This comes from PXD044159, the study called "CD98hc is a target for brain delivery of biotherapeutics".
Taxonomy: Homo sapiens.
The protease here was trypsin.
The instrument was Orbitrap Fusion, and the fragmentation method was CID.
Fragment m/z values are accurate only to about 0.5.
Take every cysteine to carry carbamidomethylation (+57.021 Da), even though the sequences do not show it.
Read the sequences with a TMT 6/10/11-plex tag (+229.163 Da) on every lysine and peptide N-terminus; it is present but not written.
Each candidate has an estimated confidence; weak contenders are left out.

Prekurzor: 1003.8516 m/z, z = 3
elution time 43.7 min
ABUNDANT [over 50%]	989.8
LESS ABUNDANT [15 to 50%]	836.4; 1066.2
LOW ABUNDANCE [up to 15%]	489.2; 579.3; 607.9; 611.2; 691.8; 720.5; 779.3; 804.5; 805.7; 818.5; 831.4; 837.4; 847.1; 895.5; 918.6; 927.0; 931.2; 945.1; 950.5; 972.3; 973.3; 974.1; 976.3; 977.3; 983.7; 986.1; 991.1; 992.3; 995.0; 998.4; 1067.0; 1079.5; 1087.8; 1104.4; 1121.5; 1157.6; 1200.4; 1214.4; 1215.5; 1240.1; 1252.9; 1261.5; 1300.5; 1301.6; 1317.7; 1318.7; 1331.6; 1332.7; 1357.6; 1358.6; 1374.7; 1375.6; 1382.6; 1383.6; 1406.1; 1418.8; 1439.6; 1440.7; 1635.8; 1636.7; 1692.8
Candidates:
  SGDRGETGPAGPAGPVGPVGAR[Deamidated]GPAGPQGPR, probable
Modifications: citrullination on R22; Formula: C124[13C]4H206N41[15N]O42; Monoisotopic mass: 3008.5379 Da; Mass error: -1.6 ppm; Cleavages seen: 13 of 30; Neutral mass: 3008.533 Da; Stretches of unproven order: S1-D3, R4-E6, T7-A10, P12-A13, P15-V16, G20-R22, P24-A25, G26-R31
Peak assignments:
  611.2 y6
  779.3 y8
  836.4 y9
  1121.5 y12
  1317.7 y14
  1374.7 y15
  927.0 y21²⁺
  1261.5 y28²⁺
  489.2 b3
  831.4 b6
  1157.6 b10
  579.3 b10²⁺
  1214.4 b11
  607.9 b11²⁺
  1382.6 b13
  691.8 b13²⁺
  1439.6 b14
  1635.8 b16
  818.5 b16²⁺
  1692.8 b17
  847.1 b17²⁺
  895.5 b18²⁺
  945.1 b19²⁺
  1357.6 y15-NH3
  837.4 y9 M+1
  1215.5 b11 M+1
  1358.6 y15-NH3 M+1
  1375.6 y15 M+1
  1383.6 b13 M+1
  1440.7 b14 M+1
  1636.7 b16 M+1